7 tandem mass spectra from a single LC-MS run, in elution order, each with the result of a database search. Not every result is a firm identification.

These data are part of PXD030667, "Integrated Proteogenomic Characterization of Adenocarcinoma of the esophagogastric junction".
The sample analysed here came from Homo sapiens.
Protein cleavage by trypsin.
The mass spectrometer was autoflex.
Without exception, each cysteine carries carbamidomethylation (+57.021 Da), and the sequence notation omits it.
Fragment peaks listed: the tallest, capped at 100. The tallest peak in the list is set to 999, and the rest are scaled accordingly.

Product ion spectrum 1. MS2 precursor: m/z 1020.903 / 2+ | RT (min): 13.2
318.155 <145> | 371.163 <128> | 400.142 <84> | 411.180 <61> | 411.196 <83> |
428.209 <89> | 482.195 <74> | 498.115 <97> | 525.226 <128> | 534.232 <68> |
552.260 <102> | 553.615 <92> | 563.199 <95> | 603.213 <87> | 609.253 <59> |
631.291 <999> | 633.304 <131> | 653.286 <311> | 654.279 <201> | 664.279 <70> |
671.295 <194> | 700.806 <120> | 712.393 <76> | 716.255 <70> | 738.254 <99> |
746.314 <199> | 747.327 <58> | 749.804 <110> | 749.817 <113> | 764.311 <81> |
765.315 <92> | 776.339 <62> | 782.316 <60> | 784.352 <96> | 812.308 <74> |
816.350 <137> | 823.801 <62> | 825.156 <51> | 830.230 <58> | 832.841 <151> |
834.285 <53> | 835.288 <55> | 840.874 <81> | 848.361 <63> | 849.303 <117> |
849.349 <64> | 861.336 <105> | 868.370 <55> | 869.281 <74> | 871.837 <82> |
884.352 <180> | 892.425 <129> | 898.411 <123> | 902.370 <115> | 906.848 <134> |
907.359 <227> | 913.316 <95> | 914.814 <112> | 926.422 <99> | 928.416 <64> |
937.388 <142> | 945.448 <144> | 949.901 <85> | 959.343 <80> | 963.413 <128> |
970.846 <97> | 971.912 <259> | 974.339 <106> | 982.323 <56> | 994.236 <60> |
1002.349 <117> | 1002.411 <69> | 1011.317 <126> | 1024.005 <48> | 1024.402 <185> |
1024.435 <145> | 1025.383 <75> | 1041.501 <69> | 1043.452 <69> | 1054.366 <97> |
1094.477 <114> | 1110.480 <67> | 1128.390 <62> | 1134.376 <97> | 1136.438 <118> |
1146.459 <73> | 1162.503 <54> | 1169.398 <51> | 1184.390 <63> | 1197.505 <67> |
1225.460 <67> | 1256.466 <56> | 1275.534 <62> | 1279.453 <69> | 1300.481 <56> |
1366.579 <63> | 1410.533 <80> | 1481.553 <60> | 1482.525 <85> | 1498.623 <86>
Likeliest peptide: EVAENQQNQSS[+79.9663]DPEEEK [85%]; alternatively EVAENQQNQS[+79.9663]SDPEEEK [15%]
The site of the modification is ambiguous.
Cleavages seen: 7 of 16
Protein: Band 4.1-like protein 2 (EPB41L2, O43491)
Residues: 29-45
Protein's organism: Homo sapiens
Residues whose order the peaks leave open: E1-V2, A3-Q6, Q7-N8, Q9-S10, E14-K17
Ions assigned (first sequence):
534.232  y4
631.291  y5
746.314  y6
913.316  y7
1128.390  y9
906.848  y15++
671.295  b6
1410.533  b12
902.370  y8-H3PO4
982.323  y8-H2O
1481.553  y12-NH3
700.806  y12-H3PO4++
411.180  b4-H2O
525.226  b5-H2O
653.286  b6-H2O
654.279  b6-NH3
782.316  b7-NH3
1024.435  b9-NH3
1110.480  b10-H2O
1197.505  b11-H3PO4
971.912  precursor-H3PO4++
371.163  int(NQQ)

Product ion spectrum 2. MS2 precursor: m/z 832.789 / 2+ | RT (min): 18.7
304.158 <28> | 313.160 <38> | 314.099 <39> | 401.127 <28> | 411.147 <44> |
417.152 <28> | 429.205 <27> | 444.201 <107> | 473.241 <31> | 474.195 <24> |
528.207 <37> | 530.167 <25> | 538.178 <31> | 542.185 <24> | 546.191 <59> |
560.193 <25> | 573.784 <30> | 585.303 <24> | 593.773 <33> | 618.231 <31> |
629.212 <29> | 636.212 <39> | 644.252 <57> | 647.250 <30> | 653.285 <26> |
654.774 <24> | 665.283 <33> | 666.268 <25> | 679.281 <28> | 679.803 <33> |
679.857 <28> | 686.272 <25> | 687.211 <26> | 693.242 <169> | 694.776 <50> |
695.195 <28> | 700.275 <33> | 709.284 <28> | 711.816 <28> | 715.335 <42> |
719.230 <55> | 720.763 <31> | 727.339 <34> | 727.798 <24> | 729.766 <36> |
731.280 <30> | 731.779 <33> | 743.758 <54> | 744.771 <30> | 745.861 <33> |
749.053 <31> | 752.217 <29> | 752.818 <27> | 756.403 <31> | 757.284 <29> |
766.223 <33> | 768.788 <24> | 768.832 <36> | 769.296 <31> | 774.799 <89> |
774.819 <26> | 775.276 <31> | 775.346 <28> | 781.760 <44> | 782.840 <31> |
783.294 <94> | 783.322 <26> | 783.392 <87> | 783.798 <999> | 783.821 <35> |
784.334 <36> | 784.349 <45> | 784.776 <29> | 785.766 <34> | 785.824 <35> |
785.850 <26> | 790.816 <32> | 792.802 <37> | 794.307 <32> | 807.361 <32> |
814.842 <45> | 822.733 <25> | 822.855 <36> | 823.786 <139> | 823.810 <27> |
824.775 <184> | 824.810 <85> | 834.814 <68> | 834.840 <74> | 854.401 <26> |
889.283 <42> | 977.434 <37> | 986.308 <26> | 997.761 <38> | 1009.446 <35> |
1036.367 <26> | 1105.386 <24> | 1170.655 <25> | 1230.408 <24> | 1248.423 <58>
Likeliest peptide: RSS[+79.9663]MSMEETEHTC [50%]; alternatively RS[+79.9663]SMSMEETEHTC [40%]; alternatively RSSMS[+79.9663]MEETEHTC [5%]
The site of the modification is ambiguous.
Protein: Microphthalmia-associated transcription factor (MITF, O75030)
Residues: 514-526
Protein's organism: Homo sapiens
Ions assigned (first sequence):
417.152  y3
546.191  y4
647.250  y5
1036.367  y8
411.147  b3
542.185  b4
629.212  b5
889.283  b7
560.193  b9++
1248.423  b10
693.242  b11++
743.758  b12++
1105.386  y9-H2O
313.160  b3-H3PO4
444.201  b4-H3PO4
1230.408  b10-H2O
644.252  b11-H3PO4++
694.776  b12-H3PO4++
783.798  precursor-H3PO4++
823.786  precursor-H2O++

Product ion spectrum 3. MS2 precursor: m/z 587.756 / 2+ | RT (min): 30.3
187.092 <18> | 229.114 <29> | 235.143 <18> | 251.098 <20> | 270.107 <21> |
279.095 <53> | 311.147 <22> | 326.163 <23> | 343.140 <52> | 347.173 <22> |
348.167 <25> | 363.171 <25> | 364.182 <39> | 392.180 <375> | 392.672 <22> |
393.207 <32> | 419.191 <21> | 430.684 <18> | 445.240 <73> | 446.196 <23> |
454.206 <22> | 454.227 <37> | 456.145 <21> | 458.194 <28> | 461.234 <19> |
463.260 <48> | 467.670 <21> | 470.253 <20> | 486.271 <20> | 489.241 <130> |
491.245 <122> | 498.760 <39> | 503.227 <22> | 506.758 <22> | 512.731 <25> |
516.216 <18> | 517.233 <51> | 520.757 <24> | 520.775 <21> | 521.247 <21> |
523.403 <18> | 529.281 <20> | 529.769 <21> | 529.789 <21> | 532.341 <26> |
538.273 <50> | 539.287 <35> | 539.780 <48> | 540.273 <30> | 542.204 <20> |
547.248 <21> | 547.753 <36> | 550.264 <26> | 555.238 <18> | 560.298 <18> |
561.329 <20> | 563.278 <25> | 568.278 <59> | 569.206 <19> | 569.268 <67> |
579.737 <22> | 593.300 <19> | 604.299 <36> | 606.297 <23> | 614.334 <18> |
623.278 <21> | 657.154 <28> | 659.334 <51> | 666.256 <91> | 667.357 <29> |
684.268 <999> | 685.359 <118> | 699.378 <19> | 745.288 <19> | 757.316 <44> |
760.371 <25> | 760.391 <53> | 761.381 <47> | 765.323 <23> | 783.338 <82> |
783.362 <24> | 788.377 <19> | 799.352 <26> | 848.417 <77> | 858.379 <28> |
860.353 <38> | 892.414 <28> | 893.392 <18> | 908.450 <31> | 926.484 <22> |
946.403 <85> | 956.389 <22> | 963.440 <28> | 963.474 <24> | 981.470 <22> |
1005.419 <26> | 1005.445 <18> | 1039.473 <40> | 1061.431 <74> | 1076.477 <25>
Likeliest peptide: LDYVPSSAS[+79.9663]R [55%]; alternatively LDYVPSS[+79.9663]ASR [30%]; alternatively LDYVPS[+79.9663]SASR [15%]
The site of the modification is ambiguous.
Protein: Protein FAM83H (FAM83H, Q6ZRV2)
Residues: 508-517
Protein's organism: Homo sapiens
Ions assigned (first sequence):
684.268  y6
783.338  y7
946.403  y8
1061.431  y9
229.114  b2
392.180  b3
491.245  b4
489.241  y5-H3PO4
569.206  y5-H2O
666.256  y6-H2O
685.359  y7-H3PO4
765.323  y7-H2O
848.417  y8-H3PO4
963.440  y9-H3PO4
364.182  a3
279.095  int(DY)

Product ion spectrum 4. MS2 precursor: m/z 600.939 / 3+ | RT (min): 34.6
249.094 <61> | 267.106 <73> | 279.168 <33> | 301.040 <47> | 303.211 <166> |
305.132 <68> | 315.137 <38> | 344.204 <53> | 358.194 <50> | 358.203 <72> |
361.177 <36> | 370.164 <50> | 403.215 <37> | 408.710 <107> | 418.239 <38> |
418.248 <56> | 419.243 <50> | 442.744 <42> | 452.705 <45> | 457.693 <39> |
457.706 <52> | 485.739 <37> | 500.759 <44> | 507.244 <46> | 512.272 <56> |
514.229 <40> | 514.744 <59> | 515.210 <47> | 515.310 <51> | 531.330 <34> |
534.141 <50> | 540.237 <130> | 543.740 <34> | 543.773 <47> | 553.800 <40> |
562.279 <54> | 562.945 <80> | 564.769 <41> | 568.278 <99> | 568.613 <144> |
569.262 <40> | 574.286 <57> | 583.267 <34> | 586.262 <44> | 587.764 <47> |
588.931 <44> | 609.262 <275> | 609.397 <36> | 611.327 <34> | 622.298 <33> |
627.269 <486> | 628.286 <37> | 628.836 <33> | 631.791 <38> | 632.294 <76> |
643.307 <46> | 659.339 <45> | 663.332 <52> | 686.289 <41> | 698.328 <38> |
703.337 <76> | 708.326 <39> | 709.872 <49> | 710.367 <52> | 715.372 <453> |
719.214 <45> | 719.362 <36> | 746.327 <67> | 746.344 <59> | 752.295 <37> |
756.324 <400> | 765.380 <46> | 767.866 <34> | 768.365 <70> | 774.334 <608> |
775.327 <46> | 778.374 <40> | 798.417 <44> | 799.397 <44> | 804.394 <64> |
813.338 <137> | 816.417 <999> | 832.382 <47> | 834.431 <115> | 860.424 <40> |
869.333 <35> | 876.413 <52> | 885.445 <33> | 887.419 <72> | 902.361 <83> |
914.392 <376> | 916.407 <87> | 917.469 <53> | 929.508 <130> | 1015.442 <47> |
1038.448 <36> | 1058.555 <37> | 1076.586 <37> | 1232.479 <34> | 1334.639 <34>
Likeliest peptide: HETTASFLTDS[+79.9663]LDKR [99%]
Cleavages seen: 11 of 14
Protein: A-kinase anchor protein 10, mitochondrial (AKAP10, O43572)
Residues: 192-206
Protein's organism: Homo sapiens
Residues whose order the peaks leave open: T3-A5, K14-R15
Ions assigned:
303.211  y2
418.239  y3
531.330  y4
698.328  y5
813.338  y6
914.392  y7
457.706  y7++
587.764  y9++
767.866  y13++
832.382  y14++
267.106  b2
540.237  b5
627.269  b6
774.334  b7
887.419  b8
715.372  y6-H3PO4
358.194  y6-H3PO4++
816.417  y7-H3PO4
408.710  y7-H3PO4++
929.508  y8-H3PO4
1076.586  y9-H3PO4
622.298  y10-H2O++
708.326  y12-H2O++
249.094  b2-H2O
609.262  b6-H2O
305.132  b6-H2O++
756.324  b7-H2O
485.739  b9-H2O++
643.307  b12-H3PO4++
746.344  a7
568.278  precursor-H3PO4+++
568.613  precursor-H3PO4+++ 13C

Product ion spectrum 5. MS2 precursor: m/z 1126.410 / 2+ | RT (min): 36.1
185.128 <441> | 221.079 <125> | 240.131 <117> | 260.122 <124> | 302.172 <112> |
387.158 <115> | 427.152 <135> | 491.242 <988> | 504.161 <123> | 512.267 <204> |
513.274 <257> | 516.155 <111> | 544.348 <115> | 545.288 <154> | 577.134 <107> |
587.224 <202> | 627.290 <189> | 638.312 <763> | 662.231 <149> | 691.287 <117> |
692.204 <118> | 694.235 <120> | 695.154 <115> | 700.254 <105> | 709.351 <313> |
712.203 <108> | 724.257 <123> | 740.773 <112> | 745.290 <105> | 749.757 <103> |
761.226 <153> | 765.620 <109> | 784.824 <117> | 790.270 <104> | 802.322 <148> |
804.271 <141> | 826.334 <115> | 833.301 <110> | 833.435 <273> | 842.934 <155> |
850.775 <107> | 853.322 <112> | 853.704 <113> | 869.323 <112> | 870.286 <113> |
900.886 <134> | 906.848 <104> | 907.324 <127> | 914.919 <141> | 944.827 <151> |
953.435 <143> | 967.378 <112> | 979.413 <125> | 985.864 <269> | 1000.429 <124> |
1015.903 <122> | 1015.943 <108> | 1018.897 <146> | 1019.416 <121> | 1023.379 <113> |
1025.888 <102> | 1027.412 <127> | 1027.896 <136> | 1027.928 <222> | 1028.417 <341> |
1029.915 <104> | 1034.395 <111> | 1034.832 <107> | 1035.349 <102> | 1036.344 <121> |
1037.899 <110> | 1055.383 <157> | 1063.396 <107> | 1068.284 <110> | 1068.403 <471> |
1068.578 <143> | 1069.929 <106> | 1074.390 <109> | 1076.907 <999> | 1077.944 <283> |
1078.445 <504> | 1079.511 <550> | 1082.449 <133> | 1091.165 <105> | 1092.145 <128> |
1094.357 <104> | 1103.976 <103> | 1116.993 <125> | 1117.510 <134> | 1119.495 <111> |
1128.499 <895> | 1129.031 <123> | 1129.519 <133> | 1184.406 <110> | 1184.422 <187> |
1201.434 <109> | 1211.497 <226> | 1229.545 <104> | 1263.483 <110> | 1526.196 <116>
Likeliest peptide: ALTDDS[+79.9663]DENEEEDAFTDQK [60%]; alternatively ALT[+79.9663]DDSDENEEEDAFTDQK [25%]
The site of the modification is ambiguous.
Protein: InaD-like protein (PATJ, Q8NI35)
Residues: 1207-1225
Protein's organism: Homo sapiens
Ions assigned (first sequence):
491.242  y4
638.312  y5
709.351  y6
953.435  y8
1082.449  y9
1211.497  y10
185.128  b2
1201.434  b11-H3PO4

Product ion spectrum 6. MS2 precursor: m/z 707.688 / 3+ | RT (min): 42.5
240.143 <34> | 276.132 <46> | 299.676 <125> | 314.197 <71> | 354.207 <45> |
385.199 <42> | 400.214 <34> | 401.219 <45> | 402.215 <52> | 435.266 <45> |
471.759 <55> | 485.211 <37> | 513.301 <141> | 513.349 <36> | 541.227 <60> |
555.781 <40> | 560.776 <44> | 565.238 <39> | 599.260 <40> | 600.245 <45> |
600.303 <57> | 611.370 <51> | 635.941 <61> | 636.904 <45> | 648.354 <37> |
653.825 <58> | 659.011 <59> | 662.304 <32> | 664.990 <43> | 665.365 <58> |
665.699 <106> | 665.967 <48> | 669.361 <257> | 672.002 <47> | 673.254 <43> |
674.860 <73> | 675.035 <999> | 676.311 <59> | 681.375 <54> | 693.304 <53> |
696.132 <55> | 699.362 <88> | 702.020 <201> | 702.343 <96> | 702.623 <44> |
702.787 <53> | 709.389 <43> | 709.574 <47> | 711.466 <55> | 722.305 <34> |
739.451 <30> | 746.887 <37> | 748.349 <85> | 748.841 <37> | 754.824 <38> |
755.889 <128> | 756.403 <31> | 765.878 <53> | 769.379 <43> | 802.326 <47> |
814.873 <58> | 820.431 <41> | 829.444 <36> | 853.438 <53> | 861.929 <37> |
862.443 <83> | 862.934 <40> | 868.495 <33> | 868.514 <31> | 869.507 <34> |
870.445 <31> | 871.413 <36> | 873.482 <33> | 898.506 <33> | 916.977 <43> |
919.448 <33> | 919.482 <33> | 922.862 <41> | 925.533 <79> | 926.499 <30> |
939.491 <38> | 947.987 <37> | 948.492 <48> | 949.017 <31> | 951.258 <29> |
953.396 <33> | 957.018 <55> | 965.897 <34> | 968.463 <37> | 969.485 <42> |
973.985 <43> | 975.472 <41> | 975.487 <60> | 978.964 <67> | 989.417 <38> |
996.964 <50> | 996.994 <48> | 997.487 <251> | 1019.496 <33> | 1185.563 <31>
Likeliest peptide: KGVDLLLEGVQGESS[+79.9663]PTRR [80%]; alternatively KGVDLLLEGVQGESSPT[+79.9663]RR [10%]; alternatively KGVDLLLEGVQGES[+79.9663]SPTRR [10%]
The site of the modification is ambiguous.
Protein: Ribosomal protein S6 kinase delta-1 (RPS6KC1, Q96S38)
Residues: 268-286
Protein's organism: Homo sapiens
Ions assigned (first sequence):
485.211  y8++
748.349  y13++
968.463  y17++
996.994  y18++
400.214  b4
513.301  b5
868.514  b8
925.533  b9
973.985  b18++
314.197  y2-NH3
299.676  y5-H3PO4++
699.362  y13-H3PO4++
755.889  y14-H3PO4++
919.482  y17-H3PO4++
947.987  y18-H3PO4++
675.035  precursor-H3PO4+++
702.020  precursor-NH3+++
948.492  y18-H3PO4++ 13C

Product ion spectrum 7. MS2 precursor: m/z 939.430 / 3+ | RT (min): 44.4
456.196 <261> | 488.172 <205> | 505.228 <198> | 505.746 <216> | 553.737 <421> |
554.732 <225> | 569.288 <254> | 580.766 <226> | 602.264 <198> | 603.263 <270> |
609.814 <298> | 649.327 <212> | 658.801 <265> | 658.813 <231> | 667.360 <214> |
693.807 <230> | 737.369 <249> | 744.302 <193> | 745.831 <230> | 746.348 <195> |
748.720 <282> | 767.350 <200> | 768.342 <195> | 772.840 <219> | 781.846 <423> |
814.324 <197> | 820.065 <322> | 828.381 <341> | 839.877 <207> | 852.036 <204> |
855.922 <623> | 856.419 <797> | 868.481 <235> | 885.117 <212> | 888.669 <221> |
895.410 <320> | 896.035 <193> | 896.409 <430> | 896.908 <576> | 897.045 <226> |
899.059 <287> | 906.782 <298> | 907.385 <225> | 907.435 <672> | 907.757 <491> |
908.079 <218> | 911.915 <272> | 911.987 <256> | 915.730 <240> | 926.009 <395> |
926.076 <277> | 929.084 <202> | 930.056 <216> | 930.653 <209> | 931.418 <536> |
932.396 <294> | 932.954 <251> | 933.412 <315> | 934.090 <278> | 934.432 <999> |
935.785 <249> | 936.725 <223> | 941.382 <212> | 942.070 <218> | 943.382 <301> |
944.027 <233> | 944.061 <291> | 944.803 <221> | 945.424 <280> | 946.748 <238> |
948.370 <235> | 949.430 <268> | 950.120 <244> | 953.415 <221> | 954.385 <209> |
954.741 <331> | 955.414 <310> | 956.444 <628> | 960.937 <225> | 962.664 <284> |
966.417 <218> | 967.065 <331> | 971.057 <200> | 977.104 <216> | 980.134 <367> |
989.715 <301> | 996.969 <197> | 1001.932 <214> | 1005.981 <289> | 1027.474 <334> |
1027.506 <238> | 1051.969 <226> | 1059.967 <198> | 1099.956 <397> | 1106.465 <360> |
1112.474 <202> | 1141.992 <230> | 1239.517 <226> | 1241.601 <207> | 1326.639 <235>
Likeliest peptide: RYSDKY[+79.9663]NVPISSADIAQNQEFYK [80%]; alternatively RY[+79.9663]SDKYNVPISSADIAQNQEFYK [5%]
The site of the modification is ambiguous.
Protein: Forkhead box protein P1 (FOXP1, Q9H334)
Residues: 438-460
Protein's organism: Homo sapiens
Ions assigned (first sequence):
828.381  y6
956.444  y7
1027.474  y8
1326.639  y11
855.922  y15++
1106.465  b8
553.737  b8++
602.264  b9++
658.801  b10++
745.831  b12++
895.410  b15++
1051.969  b18++
693.807  b11-NH3++
772.840  b13-NH3++
906.782  precursor-H3PO4+++
856.419  y15++ 13C